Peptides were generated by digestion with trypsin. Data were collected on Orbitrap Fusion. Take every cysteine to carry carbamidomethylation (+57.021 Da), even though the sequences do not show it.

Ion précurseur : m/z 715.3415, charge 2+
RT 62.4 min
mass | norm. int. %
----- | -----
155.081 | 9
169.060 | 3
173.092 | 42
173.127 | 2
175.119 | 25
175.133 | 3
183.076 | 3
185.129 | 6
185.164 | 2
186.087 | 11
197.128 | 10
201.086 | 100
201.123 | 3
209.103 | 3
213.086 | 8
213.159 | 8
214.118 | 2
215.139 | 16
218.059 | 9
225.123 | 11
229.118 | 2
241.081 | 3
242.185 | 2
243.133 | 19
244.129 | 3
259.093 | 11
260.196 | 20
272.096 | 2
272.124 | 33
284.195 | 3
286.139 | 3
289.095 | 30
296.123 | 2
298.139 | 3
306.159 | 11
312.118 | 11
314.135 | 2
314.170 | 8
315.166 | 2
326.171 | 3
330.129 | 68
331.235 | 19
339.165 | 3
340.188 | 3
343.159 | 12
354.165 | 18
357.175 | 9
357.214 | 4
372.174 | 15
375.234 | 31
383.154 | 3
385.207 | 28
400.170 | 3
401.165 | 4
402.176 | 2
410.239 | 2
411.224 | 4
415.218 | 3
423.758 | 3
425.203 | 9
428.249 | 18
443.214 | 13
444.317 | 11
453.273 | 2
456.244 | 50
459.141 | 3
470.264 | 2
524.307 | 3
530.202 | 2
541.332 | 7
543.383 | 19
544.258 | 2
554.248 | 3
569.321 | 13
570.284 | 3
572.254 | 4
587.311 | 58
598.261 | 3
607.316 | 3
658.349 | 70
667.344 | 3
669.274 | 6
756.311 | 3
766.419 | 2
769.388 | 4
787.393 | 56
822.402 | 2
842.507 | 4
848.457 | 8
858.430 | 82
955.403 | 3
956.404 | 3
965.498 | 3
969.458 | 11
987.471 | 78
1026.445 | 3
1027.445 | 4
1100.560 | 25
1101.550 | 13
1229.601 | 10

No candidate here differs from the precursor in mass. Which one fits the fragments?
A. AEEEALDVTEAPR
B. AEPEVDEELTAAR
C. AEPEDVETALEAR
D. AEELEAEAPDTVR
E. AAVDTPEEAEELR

Pick D, AEELEAEAPDTVR. b and y ions matched to peaks: 7 for A, 4 for B, 4 for C, 13 for D and 2 for E.

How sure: 0.99
Ion assignments: {"175.119": "y1", "375.234": "y3", "587.311": "y5", "658.349": "y6", "787.393": "y7", "858.430": "y8", "987.471": "y9", "1100.560": "y10", "1229.601": "y11", "201.086": "b2", "330.129": "b3", "443.214": "b4", "572.254": "b5", "570.284": "y5-NH3", "769.388": "y7-H2O", "969.458": "y9-H2O", "183.076": "b2-H2O", "312.118": "b3-H2O", "425.203": "b4-H2O", "554.248": "b5-H2O", "173.092": "a2", "415.218": "a4", "544.258": "a5", "173.127": "int. TV-CO", "201.123": "int. TV", "213.086": "int. PD", "215.139": "int. EL-CO", "225.123": "int. EL-H2O", "241.081": "int. EE-H2O", "243.133": "int. EL", "259.093": "int. EE", "272.124": "int. AEA", "296.123": "int. PDT-H2O", "298.139": "int. EAP", "314.135": "int. PDT", "314.170": "int. LEA", "354.165": "int. EEL-H2O", "372.174": "int. EEL", "401.165": "int. EAEA"}